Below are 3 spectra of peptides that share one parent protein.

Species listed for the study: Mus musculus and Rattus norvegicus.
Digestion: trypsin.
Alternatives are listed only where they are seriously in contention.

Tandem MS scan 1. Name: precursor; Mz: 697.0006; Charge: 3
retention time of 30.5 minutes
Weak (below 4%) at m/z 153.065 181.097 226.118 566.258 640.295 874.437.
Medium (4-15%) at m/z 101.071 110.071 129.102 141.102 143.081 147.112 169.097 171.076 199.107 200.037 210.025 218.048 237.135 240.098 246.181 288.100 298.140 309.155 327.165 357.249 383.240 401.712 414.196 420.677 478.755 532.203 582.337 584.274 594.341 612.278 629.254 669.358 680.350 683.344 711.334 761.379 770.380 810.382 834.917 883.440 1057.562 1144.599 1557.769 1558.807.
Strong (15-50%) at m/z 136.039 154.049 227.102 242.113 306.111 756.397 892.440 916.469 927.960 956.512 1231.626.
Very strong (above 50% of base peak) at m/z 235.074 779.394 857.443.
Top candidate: SM[Oxidation]APEPTQSSTVTSSAQHVK
Chance of being right: 0.99
Also possible: none in contention
Fragment annotation: {"b2+": 235.07, "y8+": 857.44, "y15++": 779.39, "b3+": 306.11, "y17++": 892.44, "y7+": 756.40, "y9+": 956.51, "y18++": 927.96, "y12+": 1231.63, "internal PE": 227.10, "b3-CH4SO+": 242.11, "y10+": 1057.56, "y6+": 669.36, "y3+": 383.24, "b2-CH4SO+": 171.08, "internal PT": 199.11, "y11+": 1144.60, "b5+": 532.20, "internal PTQ": 327.17, "y15-H2O++": 770.38, "internal PTQ-H2O": 309.16, "Imm-H": 110.07, "y5+": 582.34, "internal APE": 298.14, "y13++": 680.35, "y15+": 1557.77, "b3-H2O+": 288.10, "Imm-Q": 101.07, "y1+": 147.11, "y1-H2O+": 129.10, "internal PTQS": 414.20, "internal HV": 237.14, "internal AP": 169.10, "y17-H2O++": 883.44, "y16-H2O++": 834.92, "b6+": 629.25, "y9++": 478.76, "internal AP-CO": 141.10, "y2+": 246.18, "internal PEPTQS": 640.30, "internal PT-H2O": 181.10}

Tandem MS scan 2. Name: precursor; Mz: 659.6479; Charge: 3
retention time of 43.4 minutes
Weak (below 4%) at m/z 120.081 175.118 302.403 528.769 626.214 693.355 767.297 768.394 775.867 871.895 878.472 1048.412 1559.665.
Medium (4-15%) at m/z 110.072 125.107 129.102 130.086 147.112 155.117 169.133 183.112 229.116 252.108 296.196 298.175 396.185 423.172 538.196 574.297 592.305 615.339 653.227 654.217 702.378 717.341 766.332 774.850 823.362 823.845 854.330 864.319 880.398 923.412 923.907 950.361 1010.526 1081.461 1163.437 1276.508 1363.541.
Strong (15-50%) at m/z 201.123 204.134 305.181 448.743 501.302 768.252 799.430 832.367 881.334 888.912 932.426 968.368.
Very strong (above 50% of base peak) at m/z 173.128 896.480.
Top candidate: LSLDDDGNHNPPSNPVTGK
Chance of being right: 0.99
Also possible: none in contention
Fragment annotation: {"y9+": 896.48, "a2+": 173.13, "b2+": 201.12, "y3+": 305.18, "y5+": 501.30, "y18++": 932.43, "y16++": 832.37, "y17++": 888.91, "y2+": 204.13, "y9++": 448.74, "y8+": 799.43, "y15++": 774.85, "y10+": 1010.53, "y18-NH3++": 923.91, "y1-H2O+": 129.10, "y16-NH3++": 823.85, "y14++": 717.34, "Imm-H": 110.07, "b3-H2O+": 296.20, "internal PVT": 298.18, "y17-NH3++": 880.40, "y1+": 147.11, "b2-H2O+": 183.11, "internal NH": 252.11, "y6+": 615.34, "y1-NH3+": 130.09, "internal GNHN": 423.17, "y11++": 574.30, "internal NPPS": 396.19, "y18-H2O++": 923.41, "y15-NH3++": 766.33, "internal PPSNPV": 592.31, "b10+": 1081.46, "internal LD": 229.12, "y7+": 702.38, "y16-H2O++": 823.36, "y9-H2O+": 878.47}

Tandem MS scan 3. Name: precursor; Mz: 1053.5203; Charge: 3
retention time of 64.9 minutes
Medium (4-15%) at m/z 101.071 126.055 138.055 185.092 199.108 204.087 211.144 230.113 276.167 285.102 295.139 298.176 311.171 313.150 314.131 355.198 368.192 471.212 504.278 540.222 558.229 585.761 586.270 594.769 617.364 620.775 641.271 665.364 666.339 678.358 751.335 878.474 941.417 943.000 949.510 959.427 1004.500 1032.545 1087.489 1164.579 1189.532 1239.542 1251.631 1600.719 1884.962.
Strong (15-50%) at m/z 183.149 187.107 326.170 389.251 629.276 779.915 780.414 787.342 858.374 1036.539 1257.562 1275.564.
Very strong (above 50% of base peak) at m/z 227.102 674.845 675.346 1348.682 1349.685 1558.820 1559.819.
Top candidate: M[Oxidation]HSSVTQATQTSPEVPLPSQSANFLDITR
Chance of being right: 0.99
Also possible: none in contention
Fragment annotation: {"y14+ 13C": 1559.82, "y14+": 1558.82, "y12++ 13C": 675.35, "y12+ 13C": 1349.69, "y12+": 1348.68, "y12++": 674.85, "internal PE": 227.10, "internal SV": 187.11, "internal PEV": 326.17, "y14++ 13C": 780.41, "y9+": 1036.54, "internal PL-CO": 183.15, "y14++": 779.92, "y3+": 389.25, "b12+": 1275.56, "b8+": 858.37, "b7+": 787.34, "b12-H2O++": 629.28, "b12-H2O+": 1257.56, "internal PL": 211.14, "b10+": 1087.49, "y8+": 949.51, "b15+": 1600.72, "b9+": 959.43, "internal LPS": 298.18, "b11-H2O++ 13C": 586.27, "y7+": 878.47, "internal SP": 185.09, "internal PSQ": 313.15, "y4+": 504.28, "b5+": 558.23, "internal SPE": 314.13, "y2+": 276.17, "b11++": 594.77, "b11-H2O++": 585.76, "y5+": 617.36, "internal PSQ-H2O": 295.14, "b2+": 285.10, "y11+": 1251.63, "b9-H2O++": 471.21, "b5-H2O+": 540.22, "internal TQ": 230.11, "Imm-Q": 101.07, "b9-H2O+": 941.42, "internal PE-CO": 199.11, "y28+++": 1004.50, "y12-NH3++": 666.34, "b14++": 751.34, "b6-H2O+": 641.27}

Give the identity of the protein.
Bridge-like lipid transfer protein family member 3B (Bltp3b, A2RSJ4, Mus musculus).

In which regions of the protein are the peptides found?
SMAPEPTQSSTVTSSAQHVK (273-292), LSLDDDGNHNPPSNPVTGK (1019-1037), MHSSVTQATQTSPEVPLPSQSANFLDITR (1389-1417).

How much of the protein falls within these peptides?
Of the 1457 residues in the protein, the peptides cover 68, or 5%.